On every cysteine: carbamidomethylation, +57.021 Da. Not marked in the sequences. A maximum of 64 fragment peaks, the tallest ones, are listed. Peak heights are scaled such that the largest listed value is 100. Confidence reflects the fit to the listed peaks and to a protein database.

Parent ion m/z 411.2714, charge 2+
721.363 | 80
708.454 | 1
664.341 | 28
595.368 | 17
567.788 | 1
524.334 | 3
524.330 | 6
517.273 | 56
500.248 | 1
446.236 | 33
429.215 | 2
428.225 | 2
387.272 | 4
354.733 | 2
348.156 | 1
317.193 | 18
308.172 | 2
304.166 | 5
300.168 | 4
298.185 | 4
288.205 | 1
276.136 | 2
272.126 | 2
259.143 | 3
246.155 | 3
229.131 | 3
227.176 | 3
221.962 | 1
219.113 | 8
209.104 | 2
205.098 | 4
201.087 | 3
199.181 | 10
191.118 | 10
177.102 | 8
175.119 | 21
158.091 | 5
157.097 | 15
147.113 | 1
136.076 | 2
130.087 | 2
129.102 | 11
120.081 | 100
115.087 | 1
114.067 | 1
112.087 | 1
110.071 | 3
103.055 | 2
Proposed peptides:
1. LIAHVIR: 0.99
Modifications: none
Mass error: -0.1 ppm
Explained intensity: 16%
Bonds covered: 6 of 6
Observed mass: 820.528 Da
Residues whose order the peaks leave open: none
Annotation:
721.363 | 80 "n/a"
708.454 | 1 "y6"
664.341 | 28 "n/a"
595.368 | 17 "y5"
567.788 | 1 "n/a"
524.334 | 3 "n/a"
524.330 | 6 "y4"
517.273 | 56 "n/a"
500.248 | 1 "n/a"
446.236 | 33 "n/a"
429.215 | 2 "n/a"
428.225 | 2 "n/a"
387.272 | 4 "y3"
354.733 | 2 "y6^2+"
348.156 | 1 "n/a"
317.193 | 18 "n/a"
308.172 | 2 "n/a"
304.166 | 5 "n/a"
300.168 | 4 "n/a"
298.185 | 4 "y5^2+"
288.205 | 1 "y2"
276.136 | 2 "n/a"
272.126 | 2 "n/a"
259.143 | 3 "n/a"
246.155 | 3 "n/a"
229.131 | 3 "n/a"
227.176 | 3 "b2"
221.962 | 1 "n/a"
219.113 | 8 "n/a"
209.104 | 2 "n/a"
205.098 | 4 "n/a"
201.087 | 3 "n/a"
199.181 | 10 "a2"
191.118 | 10 "n/a"
177.102 | 8 "n/a"
175.119 | 21 "y1"
158.091 | 5 "y1-NH3"
157.097 | 15 "n/a"
147.113 | 1 "n/a"
136.076 | 2 "n/a"
130.087 | 2 "n/a"
129.102 | 11 "n/a"
120.081 | 100 "n/a"
115.087 | 1 "n/a"
114.067 | 1 "n/a"
112.087 | 1 "imm. R-NH3"
110.071 | 3 "imm. H"
103.055 | 2 "n/a"

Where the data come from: Peptides were produced with trypsin as the protease. Run on Orbitrap Fusion. Peaks come from MaxQuant's processed lists, in which most multiply charged fragments are given as 1+.